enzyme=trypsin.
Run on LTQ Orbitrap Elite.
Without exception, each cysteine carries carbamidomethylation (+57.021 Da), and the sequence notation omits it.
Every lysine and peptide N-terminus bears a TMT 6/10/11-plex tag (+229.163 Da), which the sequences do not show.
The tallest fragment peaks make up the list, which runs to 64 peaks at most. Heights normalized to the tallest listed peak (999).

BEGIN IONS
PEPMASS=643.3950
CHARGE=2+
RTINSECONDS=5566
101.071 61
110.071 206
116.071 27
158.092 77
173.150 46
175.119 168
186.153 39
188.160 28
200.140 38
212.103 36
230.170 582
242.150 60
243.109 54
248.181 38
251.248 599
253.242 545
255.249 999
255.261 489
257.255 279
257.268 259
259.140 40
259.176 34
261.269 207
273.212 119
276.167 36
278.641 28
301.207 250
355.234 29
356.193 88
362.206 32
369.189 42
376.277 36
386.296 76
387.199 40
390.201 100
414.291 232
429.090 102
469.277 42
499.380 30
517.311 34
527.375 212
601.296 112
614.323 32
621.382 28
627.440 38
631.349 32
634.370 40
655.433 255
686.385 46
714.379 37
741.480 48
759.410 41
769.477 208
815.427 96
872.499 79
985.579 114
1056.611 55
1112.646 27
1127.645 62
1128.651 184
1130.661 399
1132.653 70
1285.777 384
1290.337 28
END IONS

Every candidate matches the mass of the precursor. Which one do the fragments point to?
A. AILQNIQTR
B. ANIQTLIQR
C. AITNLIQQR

A = AILQNIQTR. Matched b and y ions stand at 12 for A, 3 for B and 5 for C.

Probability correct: 0.99
Interpreted peaks:
| m/z | ion |
|---|---|
| 175.119 | y1 |
| 276.167 | y2 |
| 517.311 | y4 |
| 631.349 | y5 |
| 759.410 | y6 |
| 872.499 | y7 |
| 985.579 | y8 |
| 301.207 | b1 |
| 414.291 | b2 |
| 527.375 | b3 |
| 655.433 | b4 |
| 769.477 | b5 |
| 158.092 | y1-NH3 |
| 259.140 | y2-NH3 |
| 387.199 | y3-NH3 |
| 614.323 | y5-NH3 |
| 273.212 | a1 |
| 386.296 | a2 |
| 499.380 | a3 |
| 627.440 | a4 |
| 741.480 | a5 |
| 1285.777 | parent |
| 355.234 | internal ILQ |
| 356.193 | internal LQN |
| 469.277 | internal ILQN |
| 101.071 | immonium Q |
| 230.170 | whole tag |